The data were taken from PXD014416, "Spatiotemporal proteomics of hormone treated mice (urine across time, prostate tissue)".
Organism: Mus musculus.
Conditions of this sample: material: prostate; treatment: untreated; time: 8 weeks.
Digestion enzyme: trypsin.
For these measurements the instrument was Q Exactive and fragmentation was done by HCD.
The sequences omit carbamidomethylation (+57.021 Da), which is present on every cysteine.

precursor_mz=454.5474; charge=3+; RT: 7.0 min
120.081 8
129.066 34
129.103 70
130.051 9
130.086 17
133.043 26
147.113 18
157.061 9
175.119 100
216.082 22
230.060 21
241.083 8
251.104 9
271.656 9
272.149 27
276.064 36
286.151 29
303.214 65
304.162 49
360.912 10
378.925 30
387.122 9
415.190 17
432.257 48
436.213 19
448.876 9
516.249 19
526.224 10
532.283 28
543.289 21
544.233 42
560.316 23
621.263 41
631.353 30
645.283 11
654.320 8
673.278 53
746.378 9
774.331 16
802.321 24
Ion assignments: y1 +R (175.119); y2 +E (304.162); y3 +K (432.257); y4 +Q (560.316); b2 +ER (286.151); b3 +E (415.190); b4 +E (544.233); b5 +E (673.278); b6 +E (802.321); y4-NH3 (543.289); y4-H2O^2 (271.656); y4-NH3^2 (272.149); b4-H2O (526.224); a5 (645.283); a6 (774.331); p-NH3^3 (448.876)
Assignment: EREEEEQKER [0.99]
Calculated mass: 1360.6219 Da
Error: -1.1 ppm
Intensity explained: 47%
Cleavages seen: 8 of 9
Observed mass: 1360.620 Da